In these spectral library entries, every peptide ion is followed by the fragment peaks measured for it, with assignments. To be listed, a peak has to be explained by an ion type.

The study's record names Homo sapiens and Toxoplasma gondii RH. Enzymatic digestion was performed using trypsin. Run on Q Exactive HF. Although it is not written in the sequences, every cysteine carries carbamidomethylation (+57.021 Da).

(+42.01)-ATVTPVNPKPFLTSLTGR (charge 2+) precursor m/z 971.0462
215.1030	1	b2
296.1610	3	b3-H2O
302.1717	1	int(TVT)
311.1720	3	int(PVN)
314.1718	4	b3
397.2075	2	b4-H2O
415.2198	5	b4
634.3527	2	y6
665.8785	4	y12²⁺
747.4319	2	y7
755.4259	1	y14-NH3²⁺
763.9387	18	y14²⁺
805.4547	1	y15-H2O²⁺
814.4657	7	y15²⁺
894.5025	1	y8
962.0330	2	prec-H2O²⁺
991.5582	48	y9
1119.6543	5	y10
1199.6718	2	y11-NH3
1216.7072	61	y11
1313.7206	7	y12-NH3
1330.7491	22	y12
1429.8226	8	y13
1509.8429	12	y14-NH3
1526.8715	100	y14
1627.9203	18	y15
P(correct): 99%

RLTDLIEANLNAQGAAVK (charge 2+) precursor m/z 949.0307
147.1131	5	y1
246.1814	6	y2
317.2186	7	y3
388.2563	7	y4
445.2837	17	y5
486.2691	46	b4
556.3163	13	y6-NH3
570.3239	11	b10²⁺
618.8375	6	b11-NH3²⁺
662.8660	35	b12²⁺
712.4408	46	b6
746.8926	37	b14-NH3²⁺
755.4033	60	b14²⁺
758.4198	16	y8
841.4755	58	b7
912.5145	41	b8
940.5105	55	prec-NH3²⁺
1026.5530	100	b9
1139.6414	91	b10
1253.6713	83	b11
1324.7197	90	b12
P(correct): 99%